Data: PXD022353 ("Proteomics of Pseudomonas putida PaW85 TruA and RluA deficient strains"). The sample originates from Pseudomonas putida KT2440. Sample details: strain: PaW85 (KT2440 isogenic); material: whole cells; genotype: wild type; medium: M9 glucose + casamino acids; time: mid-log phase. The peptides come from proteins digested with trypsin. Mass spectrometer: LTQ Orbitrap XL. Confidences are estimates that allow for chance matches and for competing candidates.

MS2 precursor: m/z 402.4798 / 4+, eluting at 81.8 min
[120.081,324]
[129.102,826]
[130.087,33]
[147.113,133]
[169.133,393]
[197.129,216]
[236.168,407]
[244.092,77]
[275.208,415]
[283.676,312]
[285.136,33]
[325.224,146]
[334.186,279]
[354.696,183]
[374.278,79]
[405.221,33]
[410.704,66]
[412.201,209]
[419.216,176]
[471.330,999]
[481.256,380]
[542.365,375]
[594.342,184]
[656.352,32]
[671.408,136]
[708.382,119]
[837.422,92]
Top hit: VPVHFINEEAPVKK
Confidence: 99%
Modified residues: none | Molecular formula: C75H119N19O20 | Protein match: Large ribosomal subunit protein bL25 (rplY, Q88PX7) | Protein positions: 106-119 | Observed mass: 1605.890 Da | Residues the ladder does not order: V1-P2, H4-E8
Ions assigned: 471.330: y4 | 129.102: y1-H2O | 275.208: y2 | 236.168: y4^2 | 169.133: a2 | 481.256: internal PVHF | 542.365: y5 | 120.081: imm F | 334.186: internal PVH | 197.129: b2 | 594.342: internal PVHFI | 325.224: internal PVK | 671.408: y6 | 147.113: y1 | 708.382: internal PVHFIN | 374.278: y3 | 244.092: internal NE | 285.136: internal HF | 130.087: y1-NH3 | 656.352: y11^2